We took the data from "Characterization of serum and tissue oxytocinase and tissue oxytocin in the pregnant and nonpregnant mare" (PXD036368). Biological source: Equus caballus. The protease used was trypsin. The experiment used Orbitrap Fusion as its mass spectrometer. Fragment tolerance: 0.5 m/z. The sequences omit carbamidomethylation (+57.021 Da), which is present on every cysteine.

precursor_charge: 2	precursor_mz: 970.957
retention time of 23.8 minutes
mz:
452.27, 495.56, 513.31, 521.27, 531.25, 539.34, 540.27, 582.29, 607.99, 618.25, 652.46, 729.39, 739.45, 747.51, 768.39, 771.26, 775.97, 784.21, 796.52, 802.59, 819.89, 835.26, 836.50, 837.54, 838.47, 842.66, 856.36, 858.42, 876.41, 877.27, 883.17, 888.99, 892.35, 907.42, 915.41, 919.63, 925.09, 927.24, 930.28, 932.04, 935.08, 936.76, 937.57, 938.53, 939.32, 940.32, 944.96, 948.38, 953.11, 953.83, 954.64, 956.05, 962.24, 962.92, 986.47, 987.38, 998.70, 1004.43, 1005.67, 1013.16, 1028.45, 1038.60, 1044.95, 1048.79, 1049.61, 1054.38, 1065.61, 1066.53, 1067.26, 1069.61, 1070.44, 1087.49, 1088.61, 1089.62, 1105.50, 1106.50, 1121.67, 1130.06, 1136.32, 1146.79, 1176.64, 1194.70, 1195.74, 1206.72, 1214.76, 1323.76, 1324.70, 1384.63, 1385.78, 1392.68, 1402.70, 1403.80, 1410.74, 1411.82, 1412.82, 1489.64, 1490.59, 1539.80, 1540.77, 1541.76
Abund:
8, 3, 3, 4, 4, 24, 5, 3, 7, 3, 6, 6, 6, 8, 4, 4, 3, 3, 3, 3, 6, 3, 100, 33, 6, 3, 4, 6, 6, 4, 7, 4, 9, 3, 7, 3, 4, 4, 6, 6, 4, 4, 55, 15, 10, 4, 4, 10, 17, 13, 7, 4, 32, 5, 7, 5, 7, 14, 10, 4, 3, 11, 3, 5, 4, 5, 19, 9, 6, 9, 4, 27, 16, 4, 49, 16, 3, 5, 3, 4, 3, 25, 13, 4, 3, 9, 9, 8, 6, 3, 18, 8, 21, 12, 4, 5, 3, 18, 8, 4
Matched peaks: 452.27 y4; 539.34 y5; 652.46 y6; 739.45 y7; 836.50 y8; 937.57 y9; 1065.61 y10; 1194.70 y11; 1323.76 y12; 1410.74 y13; 1539.80 y14; 531.25 b6; 618.25 b7; 747.51 b8; 876.41 b9; 1004.43 b10; 1105.50 b11; 1402.70 b14; 1489.64 b15; 919.63 y9-H2O; 1176.64 y11-H2O; 1392.68 y13-H2O; 513.31 b6-H2O; 729.39 b8-H2O; 858.42 b9-H2O; 986.47 b10-H2O; 1087.49 b11-H2O; 1384.63 b14-H2O; 962.24 precursor-H2O^2+; 540.27 y5 13C; 837.54 y8 13C; 877.27 b9 13C; 938.53 y9 13C; 1066.53 y10 13C; 1088.61 b11-H2O 13C; 1106.50 b11 13C; 1195.74 y11 13C; 1324.70 y12 13C; 1403.80 b14 13C; 1411.82 y13 13C; 1490.59 b15 13C; 1540.77 y14 13C
Peptide: SAGSVESEEQTPSISGTFK (99%)
Mods: none | Monoisotopic mass: 1939.9011 Da | Intensity explained: 68% | Source protein: protein-glutamine gamma-glutamyltransferase (TGM3, F6YMM5) | Species: Equus caballus | Precursor neutral mass: 1939.899 Da | Peptide ends: one end was not made by the enzyme